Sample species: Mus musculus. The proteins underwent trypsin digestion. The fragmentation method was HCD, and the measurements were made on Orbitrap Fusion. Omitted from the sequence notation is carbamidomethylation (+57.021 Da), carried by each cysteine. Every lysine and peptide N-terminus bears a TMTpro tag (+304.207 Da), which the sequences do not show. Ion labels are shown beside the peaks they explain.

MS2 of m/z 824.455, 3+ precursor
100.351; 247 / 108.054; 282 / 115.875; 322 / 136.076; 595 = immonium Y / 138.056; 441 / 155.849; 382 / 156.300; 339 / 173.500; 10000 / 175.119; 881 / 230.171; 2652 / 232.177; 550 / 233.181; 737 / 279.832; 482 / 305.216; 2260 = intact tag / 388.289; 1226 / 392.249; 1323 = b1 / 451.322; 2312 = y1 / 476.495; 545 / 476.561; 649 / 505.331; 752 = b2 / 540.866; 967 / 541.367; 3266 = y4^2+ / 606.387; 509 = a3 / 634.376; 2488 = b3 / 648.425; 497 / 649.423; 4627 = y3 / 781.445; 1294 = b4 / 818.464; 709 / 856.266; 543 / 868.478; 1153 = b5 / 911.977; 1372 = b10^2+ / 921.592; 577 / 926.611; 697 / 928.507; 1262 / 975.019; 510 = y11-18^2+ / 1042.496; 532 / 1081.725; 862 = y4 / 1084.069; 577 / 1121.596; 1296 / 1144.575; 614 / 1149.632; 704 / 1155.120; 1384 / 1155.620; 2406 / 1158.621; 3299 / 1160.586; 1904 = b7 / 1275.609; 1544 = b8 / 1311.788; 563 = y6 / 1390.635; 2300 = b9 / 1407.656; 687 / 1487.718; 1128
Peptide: SLEFSYEDDKPTK, probability 99%
Formula: C93[13C]21H178N18[15N]6O35; Backbone bonds with an ion: 10 of 12; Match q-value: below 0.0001; Protein match: Peroxidasin homolog (Pxdn, Q3UQ28); Residues: 1334-1346; Organism: Mus musculus; Measured neutral mass: 2470.343 Da; Stretches of unproven order: Y6-E7, P11-T12